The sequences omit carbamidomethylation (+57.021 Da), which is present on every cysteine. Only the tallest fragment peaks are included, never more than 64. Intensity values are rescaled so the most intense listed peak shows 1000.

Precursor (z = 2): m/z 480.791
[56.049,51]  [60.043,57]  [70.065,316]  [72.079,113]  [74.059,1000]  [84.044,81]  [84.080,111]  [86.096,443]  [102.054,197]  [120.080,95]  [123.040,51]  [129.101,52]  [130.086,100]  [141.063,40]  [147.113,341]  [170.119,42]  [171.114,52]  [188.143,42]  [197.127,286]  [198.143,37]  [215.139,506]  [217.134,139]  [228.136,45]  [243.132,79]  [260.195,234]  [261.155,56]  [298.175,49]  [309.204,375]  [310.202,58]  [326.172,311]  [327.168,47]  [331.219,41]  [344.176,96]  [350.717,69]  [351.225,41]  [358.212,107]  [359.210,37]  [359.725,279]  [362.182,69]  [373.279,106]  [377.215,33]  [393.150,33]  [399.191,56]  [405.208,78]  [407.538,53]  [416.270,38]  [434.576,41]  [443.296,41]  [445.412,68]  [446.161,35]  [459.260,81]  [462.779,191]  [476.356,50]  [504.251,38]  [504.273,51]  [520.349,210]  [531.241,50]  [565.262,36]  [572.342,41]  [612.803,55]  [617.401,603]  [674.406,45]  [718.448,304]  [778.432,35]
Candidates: {"ELTPFLLK": "high, 99%"}
Molecular formula: C47H77N9O12
Calculated mass: 959.5692 Da
Bonds covered: 7 of 7
Taxon: Homo sapiens
Observed mass: 959.567 Da
Fragment assignments: imm(P) (70.065); imm(T) (74.059); imm(E-18) (84.044); imm(K-17) (84.080); imm(L/I) (86.096); a1 (102.054); imm(F) (120.080); y1-18 (129.101); y1-17 (130.086); y1 (147.113); a2 (215.139); b2 (243.132); y2 (260.195); y5^2 (309.204); b3-18 (326.172); b3 (344.176); y6-18^2 (350.717); internal-PFL (358.212); y6^2 (359.725); y3 (373.279); y7^2 (416.270); internal-LTPF (459.260); y4 (520.349); y5 (617.401); y6 (718.448)

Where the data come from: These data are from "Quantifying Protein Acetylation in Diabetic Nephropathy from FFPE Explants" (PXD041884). Organism of origin: Homo sapiens. The study tests whether lysine acetylation and protein abundance differ in formalin-fixed paraffin-embedded kidney explant tissue from patients with diabetic kidney disease (n=5) compared with non-diabetic donors (n=7). Total proteome and acetyl-lysine immunoprecipitated peptides were profiled. The deposited runs are group-pooled samples acquired in MS/MS mode to build the peptide identification library. Recorded for this sample: material: kidney explant tissue (formalin-fixed paraffin-embedded); clinical group: non-diabetic control. Peptides were generated by digestion with trypsin. Spectra were acquired by CID fragmentation; the instrument was 6550 iFunnel Q-TOF LC/MS.